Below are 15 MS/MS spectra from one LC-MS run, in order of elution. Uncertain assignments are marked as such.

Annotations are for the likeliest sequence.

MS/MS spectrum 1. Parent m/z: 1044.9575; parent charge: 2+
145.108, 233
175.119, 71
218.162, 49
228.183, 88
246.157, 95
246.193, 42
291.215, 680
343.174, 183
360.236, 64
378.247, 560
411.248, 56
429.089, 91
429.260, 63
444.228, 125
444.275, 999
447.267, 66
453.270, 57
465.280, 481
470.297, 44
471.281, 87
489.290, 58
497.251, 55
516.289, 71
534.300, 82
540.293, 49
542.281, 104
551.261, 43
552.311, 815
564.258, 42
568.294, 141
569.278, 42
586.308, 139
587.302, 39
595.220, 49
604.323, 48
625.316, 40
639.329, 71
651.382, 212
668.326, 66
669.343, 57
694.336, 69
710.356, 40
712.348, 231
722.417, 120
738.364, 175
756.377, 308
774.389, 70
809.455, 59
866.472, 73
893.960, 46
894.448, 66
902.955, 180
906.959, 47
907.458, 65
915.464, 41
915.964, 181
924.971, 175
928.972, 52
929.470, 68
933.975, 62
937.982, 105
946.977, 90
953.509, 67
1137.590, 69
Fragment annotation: y1 +K(itraq4) (291.215); y2 +S (378.247); y3 +S (465.280); y4 +S (552.311); y5 +V (651.382); y6 +A (722.417); y7 +S (809.455); y8 +G (866.472); y9 +S (953.509); y11 +PS (1137.590); b1 +(itraq4)-T (246.157); b3 +SR (489.290); b4 +D (604.323); y2-H2O (360.236); y3-H2O (447.267); y4-H2O (534.300); b3-H2O (471.281); b4-H2O (586.308); a1 (218.162); tag ion (145.108)
Peptide: (itraq4)-TSRDT(ph)S(ph)PSSGSAVSSSK(itraq4), about even or (itraq4)-TSRDTS(ph)PS(ph)SGSAVSSSK(itraq4), less likely or (itraq4)-TSRDT(ph)SPS(ph)SGSAVSSSK(itraq4), less likely
The doubt is over which residue is modified.
Taxon: Homo sapiens
Neutral mass: 2087.900 Da

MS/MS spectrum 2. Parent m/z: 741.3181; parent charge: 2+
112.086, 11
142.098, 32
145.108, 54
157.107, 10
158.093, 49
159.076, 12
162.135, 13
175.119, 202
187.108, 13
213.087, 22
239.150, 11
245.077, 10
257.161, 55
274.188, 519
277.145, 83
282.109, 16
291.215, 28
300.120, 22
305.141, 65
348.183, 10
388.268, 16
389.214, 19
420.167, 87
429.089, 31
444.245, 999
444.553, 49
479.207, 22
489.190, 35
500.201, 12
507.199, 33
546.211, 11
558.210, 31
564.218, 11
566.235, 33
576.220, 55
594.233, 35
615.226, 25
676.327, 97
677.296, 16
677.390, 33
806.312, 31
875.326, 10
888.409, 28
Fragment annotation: y1 +R (175.119); y2 +V (274.188); y3 +D (389.214); y6 +SAE (676.327); y8 +PD (888.409); b1 +(itraq4)-C(cam) (305.141); b2 +D (420.167); b3 +S (507.199); b4 +S (594.233); b6 +PD (806.312); y1-H2O (157.107); y1-NH3 (158.093); y2-NH3 (257.161); b3-H2O (489.190); b4-H2O (576.220); b7-H2O (875.326); a1 (277.145); a3 (479.207); a4 (566.235); internal-SA (159.076); internal-PD (213.087); internal-ED (245.077); internal-SPD-H2O (282.109); internal-SPD (300.120); internal-PDSAE (500.201); internal-PDSAED (615.226); imm R-NH3 (112.086); tag ion (145.108)
Peptide: (itraq4)-C(cam)DSSPDSAEDVR, almost certain
Chemical formula: C54[13C]3H92N17[15N]O26S
Mass error: -0.4 ppm
Neutral mass: 1480.622 Da

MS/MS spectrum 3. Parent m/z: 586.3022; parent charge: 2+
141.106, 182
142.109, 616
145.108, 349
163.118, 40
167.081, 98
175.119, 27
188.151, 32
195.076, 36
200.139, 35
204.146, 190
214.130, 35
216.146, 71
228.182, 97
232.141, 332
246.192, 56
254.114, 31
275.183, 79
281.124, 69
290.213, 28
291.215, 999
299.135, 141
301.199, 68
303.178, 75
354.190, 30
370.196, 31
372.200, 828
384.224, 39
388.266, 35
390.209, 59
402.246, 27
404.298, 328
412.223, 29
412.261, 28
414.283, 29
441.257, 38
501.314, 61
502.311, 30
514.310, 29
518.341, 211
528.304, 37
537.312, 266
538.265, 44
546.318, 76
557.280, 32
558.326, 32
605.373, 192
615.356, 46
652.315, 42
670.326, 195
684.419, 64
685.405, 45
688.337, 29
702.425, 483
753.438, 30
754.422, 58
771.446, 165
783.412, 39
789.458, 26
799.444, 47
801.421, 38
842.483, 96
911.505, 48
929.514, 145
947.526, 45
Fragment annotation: y1 +K(itraq4) (291.215); y2 +I (404.298); y3 +N (518.341); y4 +S (605.373); y5 +P (702.425); b1 +(itraq4)-S (232.141); b2 +A (303.178); y3-NH3 (501.314); y5-H2O (684.419); y5-NH3 (685.405); y6-H3PO4 (771.446); y7-H3PO4 (842.483); b3-H3PO4 (372.200); b6-H3PO4 (670.326); b7-H3PO4 (783.412); a1 (204.146); a2 (275.183); prec-H3PO4++ (537.312); internal-PSN-H2O (281.124); internal-PSN (299.135); tag ion (145.108)
Peptide: (itraq4)-SAS(ph)PSNIK(itraq4), almost certain
Chemical formula: C41[13C]6H83N12[15N]2O18P
Mass error: +0.8 ppm
Taxon: Homo sapiens
Neutral mass: 1170.590 Da

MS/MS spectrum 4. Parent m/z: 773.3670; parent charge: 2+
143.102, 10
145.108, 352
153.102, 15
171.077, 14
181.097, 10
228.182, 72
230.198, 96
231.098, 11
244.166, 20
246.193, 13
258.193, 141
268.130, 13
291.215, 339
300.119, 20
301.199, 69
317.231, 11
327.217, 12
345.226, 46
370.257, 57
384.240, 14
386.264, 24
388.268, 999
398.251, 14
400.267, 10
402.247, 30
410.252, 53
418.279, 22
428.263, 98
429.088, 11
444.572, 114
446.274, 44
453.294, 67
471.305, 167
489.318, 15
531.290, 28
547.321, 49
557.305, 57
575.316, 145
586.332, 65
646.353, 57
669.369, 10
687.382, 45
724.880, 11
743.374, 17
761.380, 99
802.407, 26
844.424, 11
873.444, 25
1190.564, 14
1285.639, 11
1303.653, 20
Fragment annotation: y1 +K(itraq4) (291.215); y2 +P (388.268); b1 +(itraq4)-L (258.193); b2 +S (345.226); b3 +T (446.274); b4 +E (575.316); b5 +A (646.353); b6 +D (761.380); y2-H2O (370.257); y3-H3PO4 (471.305); y4-H3PO4 (586.332); y5-H3PO4 (687.382); y6-H3PO4 (802.407); y7-H3PO4 (873.444); y10-H3PO4 (1190.564); b2-H2O (327.217); b3-H2O (428.263); b4-H2O (557.305); b6-H2O (743.374); b7-H2O (844.424); a1 (230.198); a2 (317.231); a3 (418.279); a4 (547.321); internal-TE (231.098); tag ion (145.108)
Peptide: (itraq4)-LSTEADTDT(ph)PK(itraq4), highly likely or (itraq4)-LSTEADT(ph)DTPK(itraq4), less likely
The doubt is over which residue is modified.
Chemical formula: C56[13C]6H105N14[15N]2O27P
Mass error: -1.3 ppm
Taxon: Homo sapiens
Neutral mass: 1544.719 Da

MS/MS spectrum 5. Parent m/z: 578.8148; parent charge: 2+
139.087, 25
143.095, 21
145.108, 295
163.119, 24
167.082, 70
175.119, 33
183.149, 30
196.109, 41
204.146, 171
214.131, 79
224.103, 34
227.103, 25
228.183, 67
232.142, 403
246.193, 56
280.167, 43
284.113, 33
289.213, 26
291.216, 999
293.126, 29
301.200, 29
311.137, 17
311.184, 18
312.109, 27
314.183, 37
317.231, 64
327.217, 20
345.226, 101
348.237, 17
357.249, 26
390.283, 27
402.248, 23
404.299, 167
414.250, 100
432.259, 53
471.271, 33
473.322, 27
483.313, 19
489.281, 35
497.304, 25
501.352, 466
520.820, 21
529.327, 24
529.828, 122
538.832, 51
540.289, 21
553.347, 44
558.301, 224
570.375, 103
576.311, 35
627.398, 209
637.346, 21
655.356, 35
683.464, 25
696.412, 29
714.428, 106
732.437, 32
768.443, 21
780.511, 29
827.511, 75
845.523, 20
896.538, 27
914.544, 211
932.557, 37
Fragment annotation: y1 +K(itraq4) (291.216); y2 +L (404.299); y3 +P (501.352); b1 +(itraq4)-S (232.142); b2 +L (345.226); b3 +S (432.259); b4 +G (489.281); y4-H3PO4 (570.375); y5-H3PO4 (627.398); y6-H3PO4 (714.428); y7-H3PO4 (827.511); b2-H2O (327.217); b3-H2O (414.250); b4-H2O (471.271); b5-H3PO4 (558.301); b6-H3PO4 (655.356); b7-H3PO4 (768.443); a1 (204.146); a2 (317.231); prec-H3PO4++ (529.828); tag ion (145.108)
Peptide: (itraq4)-SLSGS(ph)PLK(itraq4), almost certain
Chemical formula: C42[13C]6H86N11[15N]2O17P
Mass error: +0.5 ppm
Taxon: Homo sapiens
Neutral mass: 1155.615 Da

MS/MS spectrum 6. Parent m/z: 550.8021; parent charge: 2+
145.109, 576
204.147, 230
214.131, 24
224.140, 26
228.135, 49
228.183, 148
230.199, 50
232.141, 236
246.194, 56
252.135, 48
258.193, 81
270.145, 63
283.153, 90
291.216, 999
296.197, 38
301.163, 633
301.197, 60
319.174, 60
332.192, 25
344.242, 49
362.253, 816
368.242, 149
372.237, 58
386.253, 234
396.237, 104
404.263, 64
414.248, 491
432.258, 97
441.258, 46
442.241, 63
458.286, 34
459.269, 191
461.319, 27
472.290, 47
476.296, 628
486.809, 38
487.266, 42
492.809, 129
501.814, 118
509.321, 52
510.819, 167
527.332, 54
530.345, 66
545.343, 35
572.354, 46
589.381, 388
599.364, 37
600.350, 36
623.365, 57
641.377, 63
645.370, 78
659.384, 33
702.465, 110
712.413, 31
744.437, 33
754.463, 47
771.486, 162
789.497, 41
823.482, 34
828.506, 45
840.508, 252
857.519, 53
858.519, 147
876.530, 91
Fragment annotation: y1 +K(itraq4) (291.216); y2 +A (362.253); y3 +N (476.296); y4 +L (589.381); y5 +L (702.465); b1 +(itraq4)-S (232.141); y2-H2O (344.242); y3-H2O (458.286); y3-NH3 (459.269); y4-NH3 (572.354); y6-H3PO4 (771.486); b2-H3PO4 (301.163); b3-H3PO4 (414.248); b4-H3PO4 (527.332); b5-H3PO4 (641.377); b6-H3PO4 (712.413); a1 (204.147); prec-H3PO4++ (501.814); internal-LN (228.135); tag ion (145.109)
Peptide: (itraq4)-SS(ph)LLNAK(itraq4), highly likely or (itraq4)-SS(ph)ILNAK(itraq4), less likely
These differ only by I and L, which have the same mass.
Chemical formula: C39[13C]6H82N11[15N]2O16P
Mass error: +1.3 ppm
Neutral mass: 1099.590 Da

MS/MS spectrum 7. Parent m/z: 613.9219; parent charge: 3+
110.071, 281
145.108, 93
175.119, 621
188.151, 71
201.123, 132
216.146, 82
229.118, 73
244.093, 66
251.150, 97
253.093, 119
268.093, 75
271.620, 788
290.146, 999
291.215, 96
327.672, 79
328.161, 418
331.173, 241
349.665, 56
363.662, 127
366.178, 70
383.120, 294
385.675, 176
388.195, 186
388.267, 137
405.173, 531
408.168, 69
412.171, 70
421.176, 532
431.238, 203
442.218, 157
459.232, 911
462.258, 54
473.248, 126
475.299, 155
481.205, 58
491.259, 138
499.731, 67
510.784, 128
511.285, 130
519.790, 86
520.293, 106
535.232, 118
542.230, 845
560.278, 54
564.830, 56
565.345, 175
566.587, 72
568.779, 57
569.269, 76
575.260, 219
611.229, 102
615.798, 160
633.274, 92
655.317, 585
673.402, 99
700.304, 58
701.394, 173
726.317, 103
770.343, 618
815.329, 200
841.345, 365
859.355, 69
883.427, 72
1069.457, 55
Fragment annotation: y1 +R (175.119); y2 +D (290.146); y3 +D (405.173); y4 +H (542.230); y4++ (271.620); y5 +L (655.317); y5++ (328.161); y6 +D (770.343); y6++ (385.675); y7 +L (883.427); y7++ (442.218); y8++ +D (499.731); b1 +(itraq4)-A (216.146); b2 +D (331.173); b3 +G (388.195); b4 +A (459.232); b5 +T (560.278); b8-H3PO4 (859.355); a1 (188.151); a4 (431.238); internal-DL-CO (201.123); internal-DL (229.118); internal-DGA (244.093); internal-LH (251.150); internal-HD (253.093); internal-DLH (366.178); internal-DLHD (481.205); imm H (110.071); tag ion (145.108)
Peptide: (itraq4)-ADGATS(ph)DDLDLHDDR, highly likely
Chemical formula: C67[13C]3H111N21[15N]O34P
Mass error: -0.2 ppm
Taxon: Homo sapiens
Neutral mass: 1838.744 Da

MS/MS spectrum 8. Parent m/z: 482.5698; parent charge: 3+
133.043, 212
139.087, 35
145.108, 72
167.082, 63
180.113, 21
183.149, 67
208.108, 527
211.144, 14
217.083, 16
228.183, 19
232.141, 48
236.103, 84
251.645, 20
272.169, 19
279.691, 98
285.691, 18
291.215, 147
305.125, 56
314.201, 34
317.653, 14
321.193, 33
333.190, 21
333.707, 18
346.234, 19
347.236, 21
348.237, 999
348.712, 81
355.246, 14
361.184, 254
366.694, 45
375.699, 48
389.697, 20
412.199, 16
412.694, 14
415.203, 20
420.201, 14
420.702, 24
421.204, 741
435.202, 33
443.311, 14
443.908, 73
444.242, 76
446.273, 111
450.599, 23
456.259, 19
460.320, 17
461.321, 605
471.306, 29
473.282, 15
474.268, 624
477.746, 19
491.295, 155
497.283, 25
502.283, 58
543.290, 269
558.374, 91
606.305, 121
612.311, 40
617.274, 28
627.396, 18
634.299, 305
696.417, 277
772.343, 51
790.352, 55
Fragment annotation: y1 +K(itraq4) (291.215); y2 +G (348.237); y3 +L (461.321); y4 +P (558.374); y4++ (279.691); b1 +(itraq4)-S (232.141); b2 +E (361.184); b3 +L (474.268); b4 +C(cam) (634.299); y3-H2O (443.311); y5-H3PO4 (627.396); y5-H3PO4++ (314.201); b3-H2O (456.259); b6-H3PO4 (790.352); a2 (333.190); a3 (446.273); a4 (606.305); internal-PL-CO (183.149); internal-PL (211.144); imm C(cam) (133.043); tag ion (145.108)
Peptide: (itraq4)-SELC(cam)SS(ph)PLGK(itraq4), highly likely or (itraq4)-SELC(cam)S(ph)SPLGK(itraq4), less likely
The doubt is over which residue is modified.
Chemical formula: C52[13C]6H101N14[15N]2O22PS
Mass error: -0.1 ppm
Taxon: Homo sapiens
Neutral mass: 1444.688 Da

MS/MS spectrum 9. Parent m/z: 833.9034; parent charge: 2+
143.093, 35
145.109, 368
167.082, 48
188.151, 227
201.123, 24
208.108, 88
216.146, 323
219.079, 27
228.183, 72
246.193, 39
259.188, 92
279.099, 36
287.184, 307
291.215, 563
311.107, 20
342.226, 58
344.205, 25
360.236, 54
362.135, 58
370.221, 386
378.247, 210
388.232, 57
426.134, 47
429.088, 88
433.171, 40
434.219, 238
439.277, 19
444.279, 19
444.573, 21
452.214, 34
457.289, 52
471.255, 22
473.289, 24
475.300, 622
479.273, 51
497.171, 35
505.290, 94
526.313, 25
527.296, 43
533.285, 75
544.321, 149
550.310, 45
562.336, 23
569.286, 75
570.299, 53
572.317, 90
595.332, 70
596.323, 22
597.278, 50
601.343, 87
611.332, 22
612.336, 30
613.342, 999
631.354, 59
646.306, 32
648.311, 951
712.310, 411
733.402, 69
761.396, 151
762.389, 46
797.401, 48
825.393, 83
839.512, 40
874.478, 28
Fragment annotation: y1 +K(itraq4) (291.215); y2 +S (378.247); y3 +P (475.300); b1 +(itraq4)-A (216.146); b2 +A (287.184); b3 +M(ox) (434.219); b4 +Y (597.278); b5 +D (712.310); b6 +I (825.393); y2-H2O (360.236); y3-H2O (457.289); y4-H3PO4 (544.321); y5-H3PO4 (631.354); b3-CH4SO (370.221); b4-CH4SO (533.285); b5-CH4SO (648.311); b6-CH4SO (761.396); b7-CH4SO (874.478); a1 (188.151); a2 (259.188); a4 (569.286); a6 (797.401); internal-IS (201.123); internal-AM(ox) (219.079); internal-YD (279.099); internal-M(ox)Y (311.107); internal-M(ox)YD (426.134); internal-AM(ox)YD (497.171); tag ion (145.109)
Peptide: (itraq4)-AAM(ox)YDIISS(ph)PSK(itraq4), about even or (itraq4)-AAM(ox)YDIIS(ph)SPSK(itraq4), about even
The doubt is over which residue is modified.
Taxon: Homo sapiens
Neutral mass: 1665.792 Da

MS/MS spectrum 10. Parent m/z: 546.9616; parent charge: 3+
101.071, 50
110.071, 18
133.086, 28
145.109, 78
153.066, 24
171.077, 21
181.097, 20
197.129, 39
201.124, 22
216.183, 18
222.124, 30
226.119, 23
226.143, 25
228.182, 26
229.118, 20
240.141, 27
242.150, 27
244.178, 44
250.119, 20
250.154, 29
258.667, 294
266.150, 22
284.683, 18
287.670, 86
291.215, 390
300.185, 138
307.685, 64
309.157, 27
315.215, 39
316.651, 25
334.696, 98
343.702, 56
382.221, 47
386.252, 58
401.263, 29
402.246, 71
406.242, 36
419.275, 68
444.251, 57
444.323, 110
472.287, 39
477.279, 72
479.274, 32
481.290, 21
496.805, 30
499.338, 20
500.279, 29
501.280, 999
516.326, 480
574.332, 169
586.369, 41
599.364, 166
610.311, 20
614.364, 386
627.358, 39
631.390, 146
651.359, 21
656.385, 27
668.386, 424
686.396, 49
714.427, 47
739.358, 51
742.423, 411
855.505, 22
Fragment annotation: y1 +K(itraq4) (291.215); y2 +Q (419.275); y3 +P (516.326); y3++ (258.667); b1 +(itraq4)-V (244.178); b2 +A (315.215); b3 +A (386.252); b4 +D (501.280); b5 +L (614.364); b6 +Q (742.423); b7 +L (855.505); y2-H2O (401.263); y2-NH3 (402.246); y3-NH3++ (250.154); y4-H3PO4 (599.364); y4-H3PO4++ (300.185); y5-H3PO4 (686.396); y5-H3PO4++ (343.702); a1 (216.183); a5 (586.369); a6 (714.427); internal-LS (201.124); internal-PQ (226.119); internal-DL (229.118); internal-LQ (242.150); imm Q (101.071); tag ion (145.109)
Peptide: (itraq4)-VAADLQLST(ph)PQK(itraq4), almost certain
Chemical formula: C63[13C]6H120N17[15N]2O24P
Mass error: -0.2 ppm
Taxon: Homo sapiens
Neutral mass: 1637.863 Da

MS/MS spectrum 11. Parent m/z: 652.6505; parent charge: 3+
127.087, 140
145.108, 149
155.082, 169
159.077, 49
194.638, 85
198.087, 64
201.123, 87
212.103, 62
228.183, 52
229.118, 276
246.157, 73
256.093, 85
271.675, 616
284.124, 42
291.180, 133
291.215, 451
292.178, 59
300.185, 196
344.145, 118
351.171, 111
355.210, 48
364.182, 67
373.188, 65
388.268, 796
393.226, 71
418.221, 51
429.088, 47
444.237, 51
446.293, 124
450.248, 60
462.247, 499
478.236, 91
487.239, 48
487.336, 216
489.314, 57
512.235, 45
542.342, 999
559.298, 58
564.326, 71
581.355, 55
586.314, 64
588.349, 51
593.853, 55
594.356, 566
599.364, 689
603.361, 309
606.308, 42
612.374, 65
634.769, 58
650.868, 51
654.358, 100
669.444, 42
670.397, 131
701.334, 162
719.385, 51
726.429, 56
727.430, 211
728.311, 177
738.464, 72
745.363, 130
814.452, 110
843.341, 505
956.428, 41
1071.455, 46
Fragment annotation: y1 +K(itraq4) (291.215); y2 +P (388.268); y2++ (194.638); y4 +PG (542.342); y4++ (271.675); y5 +G (599.364); y5++ (300.185); y6 +A (670.397); y8 +SG (814.452); b1 +(itraq4)-F (292.178); b2 +T (393.226); b5 +S(ph)PA (728.311); b6 +D (843.341); b7 +L (956.428); b8 +D (1071.455); y12-NH3++ (606.308); b3-H3PO4 (462.247); b4-H3PO4 (559.298); b6-H3PO4 (745.363); internal-GP-CO (127.087); internal-GP (155.082); internal-AS (159.077); internal-DL-CO (201.123); internal-GPG (212.103); internal-DL (229.118); internal-PAD (284.124); internal-DLD (344.145); internal-PADLD (512.235); tag ion (145.108)
Peptide: (itraq4)-FTS(ph)PADLDASGAGPGPK(itraq4), almost certain
Chemical formula: C77[13C]6H131N20[15N]2O30P
Mass error: +0.8 ppm
Taxon: Homo sapiens
Neutral mass: 1954.930 Da

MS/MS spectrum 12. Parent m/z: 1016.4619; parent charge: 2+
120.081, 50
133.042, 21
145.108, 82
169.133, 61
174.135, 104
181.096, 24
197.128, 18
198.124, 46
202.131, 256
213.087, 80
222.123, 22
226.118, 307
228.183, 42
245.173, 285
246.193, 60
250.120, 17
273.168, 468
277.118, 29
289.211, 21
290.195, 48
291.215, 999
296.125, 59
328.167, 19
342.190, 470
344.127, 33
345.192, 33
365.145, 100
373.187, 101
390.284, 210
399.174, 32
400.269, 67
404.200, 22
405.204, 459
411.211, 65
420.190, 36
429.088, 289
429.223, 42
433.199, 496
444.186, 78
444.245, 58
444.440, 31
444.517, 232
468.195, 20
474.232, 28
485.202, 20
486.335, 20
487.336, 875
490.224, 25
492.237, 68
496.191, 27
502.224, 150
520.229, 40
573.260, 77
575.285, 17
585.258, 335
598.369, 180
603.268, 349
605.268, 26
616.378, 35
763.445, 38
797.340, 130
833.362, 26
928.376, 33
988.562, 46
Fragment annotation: y1 +K(itraq4) (291.215); y2 +V (390.284); y3 +P (487.336); y4 +E (616.378); y5 +F (763.445); y7 +PQ (988.562); b1 +(itraq4)-G (202.131); b2 +A (273.168); b3 +C(cam) (433.199); b4 +S (520.229); y4-H2O (598.369); b4-H2O (502.224); b5-H3PO4 (603.268); a1 (174.135); a2 (245.173); a3 (405.204); a4 (492.237); internal-PV-CO (169.133); internal-PV (197.128); internal-PQ-CO (198.124); internal-PD (213.087); internal-PQ (226.118); internal-FE (277.118); internal-PDM (344.127); internal-PQF (373.187); imm F (120.081); imm C(cam) (133.042); tag ion (145.108)
Peptide: (itraq4)-GAC(cam)ST(ph)PDMPQFEPVK(itraq4), almost certain
Chemical formula: C79[13C]6H135N20[15N]2O29PS2
Mass error: +0.3 ppm
Taxon: Homo sapiens
Neutral mass: 2030.909 Da

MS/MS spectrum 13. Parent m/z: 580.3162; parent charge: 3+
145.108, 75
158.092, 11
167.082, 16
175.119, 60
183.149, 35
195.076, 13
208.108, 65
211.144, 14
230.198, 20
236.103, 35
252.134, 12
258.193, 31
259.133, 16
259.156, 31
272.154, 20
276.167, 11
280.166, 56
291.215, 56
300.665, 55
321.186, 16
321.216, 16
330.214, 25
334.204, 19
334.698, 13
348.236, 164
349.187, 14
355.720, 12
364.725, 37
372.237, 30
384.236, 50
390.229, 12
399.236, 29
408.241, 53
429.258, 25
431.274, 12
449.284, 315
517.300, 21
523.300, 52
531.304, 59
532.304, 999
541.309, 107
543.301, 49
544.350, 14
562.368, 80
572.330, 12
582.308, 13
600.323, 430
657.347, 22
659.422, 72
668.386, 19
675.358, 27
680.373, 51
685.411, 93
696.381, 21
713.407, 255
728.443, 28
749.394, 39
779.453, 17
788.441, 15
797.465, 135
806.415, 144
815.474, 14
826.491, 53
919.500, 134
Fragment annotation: y1 +K(itraq4) (291.215); y2 +G (348.236); y3 +T (449.284); y4 +L (562.368); y5 +P (659.422); y5++ (330.214); b2 +(itraq4)-NI (372.237); b3 +G (429.258); b4 +N (543.301); b5 +G (600.323); b6 +I (713.407); b7 +I (826.491); y3-H2O (431.274); y6-H3PO4 (728.443); y6-H3PO4++ (364.725); y7-H3PO4 (815.474); y7-H3PO4++ (408.241); y12-H2O++ (675.358); b5-H2O (582.308); b6-NH3 (696.381); a5 (572.330); a6 (685.411); internal-PL-CO (183.149); internal-PL (211.144); tag ion (145.108)
Peptide: (itraq4)-NIGNGIISS(ph)PLTGK(itraq4), highly likely
Chemical formula: C67[13C]6H128N19[15N]2O25P
Mass error: -0.1 ppm
Taxon: Homo sapiens
Neutral mass: 1737.927 Da

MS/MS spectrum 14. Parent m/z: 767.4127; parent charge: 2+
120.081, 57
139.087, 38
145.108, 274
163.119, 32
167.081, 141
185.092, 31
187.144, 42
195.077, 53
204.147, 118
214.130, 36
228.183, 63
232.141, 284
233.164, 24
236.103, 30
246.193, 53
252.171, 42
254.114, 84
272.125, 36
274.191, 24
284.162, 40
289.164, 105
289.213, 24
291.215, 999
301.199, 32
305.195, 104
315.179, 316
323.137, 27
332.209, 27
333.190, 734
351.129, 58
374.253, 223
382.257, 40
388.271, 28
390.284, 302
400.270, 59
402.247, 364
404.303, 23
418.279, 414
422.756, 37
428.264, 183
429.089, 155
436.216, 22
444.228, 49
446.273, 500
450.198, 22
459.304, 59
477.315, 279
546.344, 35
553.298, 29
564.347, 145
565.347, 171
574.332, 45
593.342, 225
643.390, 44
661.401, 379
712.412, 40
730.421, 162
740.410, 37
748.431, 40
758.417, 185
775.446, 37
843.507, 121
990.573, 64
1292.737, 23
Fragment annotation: y1 +K(itraq4) (291.215); y2 +V (390.284); y3 +S (477.315); y4 +S (564.347); y5 +P (661.401); b1 +(itraq4)-S (232.141); b2 +T (333.190); b3 +I (446.273); b4 +F (593.342); y1-NH3 (274.191); y3-H2O (459.304); y5-H2O (643.390); y6-H3PO4 (730.421); y7-H3PO4 (843.507); y8-H3PO4 (990.573); b2-H2O (315.179); b3-H2O (428.264); b6-H3PO4 (775.446); a1 (204.147); a2 (305.195); a3 (418.279); a4 (565.347); internal-PS-H2O (167.081); internal-PS (185.092); internal-PSS-H2O (254.114); internal-PSS (272.125); imm F (120.081); tag ion (145.108)
Peptide: (itraq4)-STIFIS(ph)PSSVK(itraq4), almost certain
Chemical formula: C61[13C]6H113N14[15N]2O22P
Mass error: +0.9 ppm
Taxon: Homo sapiens
Neutral mass: 1532.811 Da

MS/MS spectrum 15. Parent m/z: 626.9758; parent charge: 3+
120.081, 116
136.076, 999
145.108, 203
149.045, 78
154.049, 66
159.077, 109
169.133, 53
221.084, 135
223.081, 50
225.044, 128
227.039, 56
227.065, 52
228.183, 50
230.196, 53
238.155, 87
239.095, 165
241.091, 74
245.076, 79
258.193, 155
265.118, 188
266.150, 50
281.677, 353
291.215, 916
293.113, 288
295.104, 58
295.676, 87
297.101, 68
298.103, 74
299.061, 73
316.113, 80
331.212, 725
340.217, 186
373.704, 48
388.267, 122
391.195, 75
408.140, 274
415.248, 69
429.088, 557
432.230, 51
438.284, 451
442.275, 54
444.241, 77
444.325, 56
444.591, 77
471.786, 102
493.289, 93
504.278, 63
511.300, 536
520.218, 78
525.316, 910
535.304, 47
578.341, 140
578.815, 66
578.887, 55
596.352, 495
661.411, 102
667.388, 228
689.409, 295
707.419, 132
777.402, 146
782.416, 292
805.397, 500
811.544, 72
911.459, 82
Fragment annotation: y1 +K(itraq4) (291.215); y2 +F (438.284); y3 +S (525.316); y4 +A (596.352); y5 +A (667.388); y6 +D (782.416); y7 +E (911.459); b1 +(itraq4)-L (258.193); b3 +PS (442.275); b6 +S(ph)PV (805.397); y4-H2O (578.341); b4-H3PO4 (511.300); b6-H3PO4 (707.419); a1 (230.196); a6 (777.402); internal-AS (159.077); internal-ED-H2O (227.065); internal-ED (245.076); internal-YE-CO (265.118); internal-YE (293.113); internal-EDA-H2O (298.103); internal-EDA (316.113); internal-YED (408.140); imm F (120.081); imm Y (136.076); tag ion (145.108)
Peptide: (itraq4)-LPSS(ph)PVYEDAASFK(itraq4), almost certain
Chemical formula: C77[13C]6H128N17[15N]2O28P
Mass error: -0.0 ppm
Taxon: Homo sapiens
Neutral mass: 1877.906 Da

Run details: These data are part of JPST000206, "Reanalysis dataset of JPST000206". Species: Homo sapiens. Quantitative phosphoproteomics comparing a metastatic clone of the colorectal cancer cell line HCT116 with its non-metastatic parent clone. Conditions of this sample: strain: HCT116; material: cells; extract: IMAC phosphopeptide enrichment; itraq mix: metastatic clone (116, 117) and non-metastatic parent clone (114, 115). Cleavage enzyme: trypsin. Instrument of acquisition: LTQ Orbitrap Velos.